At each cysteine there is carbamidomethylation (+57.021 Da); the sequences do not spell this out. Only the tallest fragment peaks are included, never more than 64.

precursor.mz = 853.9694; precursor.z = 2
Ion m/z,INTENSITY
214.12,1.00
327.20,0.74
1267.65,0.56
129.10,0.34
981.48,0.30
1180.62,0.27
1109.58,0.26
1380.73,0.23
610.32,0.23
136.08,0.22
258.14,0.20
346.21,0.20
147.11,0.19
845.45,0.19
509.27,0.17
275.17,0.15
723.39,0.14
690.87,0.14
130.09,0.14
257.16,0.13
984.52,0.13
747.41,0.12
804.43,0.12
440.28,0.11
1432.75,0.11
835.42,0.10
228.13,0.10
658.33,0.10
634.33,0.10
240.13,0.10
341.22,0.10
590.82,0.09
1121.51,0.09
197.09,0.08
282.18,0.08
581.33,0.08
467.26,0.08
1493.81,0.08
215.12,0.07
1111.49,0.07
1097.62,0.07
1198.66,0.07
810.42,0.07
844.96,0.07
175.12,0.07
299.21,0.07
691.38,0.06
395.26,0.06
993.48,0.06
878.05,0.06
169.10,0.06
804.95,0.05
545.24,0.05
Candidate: VNLLSAKEEITYAQK (99%)
Mods: none | Monoisotopic mass: 1705.9251 Da | Bonds covered: 13 of 14 | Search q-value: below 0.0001 | From protein: RNA polymerase sigma factor SigA (sigA, A0ABM5LZD1) | Residues: 114-128 | Protein's organism: Bacillus atrophaeus | Observed mass: 1705.924 Da | Order not fixed by the main ion series: none
Peak annotations:
129.10  y1-H2O
130.09  y1-NH3
136.08  Y immonium
147.11  y1
197.09  b2-NH3
214.12  b2
228.13  internal NL
257.16  y2-H2O
258.14  y2-NH3
275.17  y2
299.21  a3
327.20  b3
341.22  internal NLL
346.21  y3
440.28  b4
509.27  y4
581.33  b6-NH3
590.82  y10^2
610.32  y5
634.33  y11^2
690.87  y12^2
723.39  y6
747.41  y13^2
804.43  y14^2
835.42  y7-NH3
844.96  precursor-H2O^2
845.45  precursor-NH3^2
981.48  y8
984.52  b9
1097.62  b10
1109.58  y9
1180.62  y10
1198.66  b11
1267.65  y11
1380.73  y12
1432.75  b13
1493.81  y13

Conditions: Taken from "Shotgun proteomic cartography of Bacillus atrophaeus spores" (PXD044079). Organism(s): Bacillus atrophaeus ATCC 9372. Sample conditions: strain: ATCC 9372; material: spores; extract: SDS-PAGE single band, trypsin digest. Proteins were digested with trypsin. Instrument | Q Exactive HF.